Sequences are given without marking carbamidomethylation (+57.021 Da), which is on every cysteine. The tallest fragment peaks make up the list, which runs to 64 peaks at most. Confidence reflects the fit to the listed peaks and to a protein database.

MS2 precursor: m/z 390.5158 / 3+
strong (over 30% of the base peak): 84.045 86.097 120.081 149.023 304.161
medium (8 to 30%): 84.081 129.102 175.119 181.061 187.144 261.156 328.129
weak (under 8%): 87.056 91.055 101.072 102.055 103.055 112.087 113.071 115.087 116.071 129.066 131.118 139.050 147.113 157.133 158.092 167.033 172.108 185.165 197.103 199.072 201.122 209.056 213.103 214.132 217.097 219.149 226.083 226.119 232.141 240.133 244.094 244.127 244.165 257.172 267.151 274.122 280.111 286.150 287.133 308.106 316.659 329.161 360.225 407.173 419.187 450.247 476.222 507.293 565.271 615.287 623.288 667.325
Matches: {"ENFFGRDER": 0.98}
PTMs: none; Formula: C50H72N16O17; Monoisotopic mass: 1168.5261 Da; Error: -0.5 ppm; Bond coverage: 5 of 8; Precursor neutral mass: 1168.526 Da
Ions assigned: {"immonium F": 120.08, "y2": 304.16, "immonium E-18": 84.05, "y1": 175.12, "a1": 102.06, "immonium R-17": 112.09, "y5-17": 615.29, "internal-FGRD": 476.22, "y3": 419.19, "y2-18": 286.15, "b2-18": 226.08, "y5^2": 316.66, "y1-17": 158.09, "b2": 244.09, "immonium N": 87.06, "y2-17": 287.13}

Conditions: The sample is from Microbacterium sp. LEw-1055. Conditions of this sample: strain: Viu22. The protease used was trypsin. The data come from Q Exactive HF.